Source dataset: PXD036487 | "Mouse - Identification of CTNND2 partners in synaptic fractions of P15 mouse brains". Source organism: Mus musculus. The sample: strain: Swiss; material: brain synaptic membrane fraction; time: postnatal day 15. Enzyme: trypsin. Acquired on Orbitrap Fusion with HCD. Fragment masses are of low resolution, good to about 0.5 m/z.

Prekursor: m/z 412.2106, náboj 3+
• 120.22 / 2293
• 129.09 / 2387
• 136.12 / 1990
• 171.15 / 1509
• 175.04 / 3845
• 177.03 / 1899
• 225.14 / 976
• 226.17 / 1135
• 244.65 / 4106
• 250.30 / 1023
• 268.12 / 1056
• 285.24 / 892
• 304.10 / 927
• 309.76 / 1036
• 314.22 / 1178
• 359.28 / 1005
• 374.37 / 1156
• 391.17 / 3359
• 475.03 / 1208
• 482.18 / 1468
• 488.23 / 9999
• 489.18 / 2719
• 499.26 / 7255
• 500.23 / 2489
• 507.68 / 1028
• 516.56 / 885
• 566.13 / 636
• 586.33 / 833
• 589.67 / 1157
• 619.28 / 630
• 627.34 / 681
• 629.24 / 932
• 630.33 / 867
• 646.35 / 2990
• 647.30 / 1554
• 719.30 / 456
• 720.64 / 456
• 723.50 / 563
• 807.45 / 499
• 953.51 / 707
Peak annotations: imm F 120.22, y1 175.04, y4++ 244.65, b4++ 250.30, b2-NH3 268.12, b2 285.24, y2 304.10, b6++ 374.37, y3 391.17, b4-NH3 482.18, y4 488.23, y4 isotope 489.18, b4 499.26, b4 isotope 500.23, b5 646.35, b5 isotope 647.30, y6-NH3 719.30
Top candidate: QRVDFTPSER - 99%
Modifications: none; Chemical formula: C52H83N17O18; Theoretical neutral mass: 1233.6102 Da; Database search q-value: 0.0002; Protein's organism: Mus musculus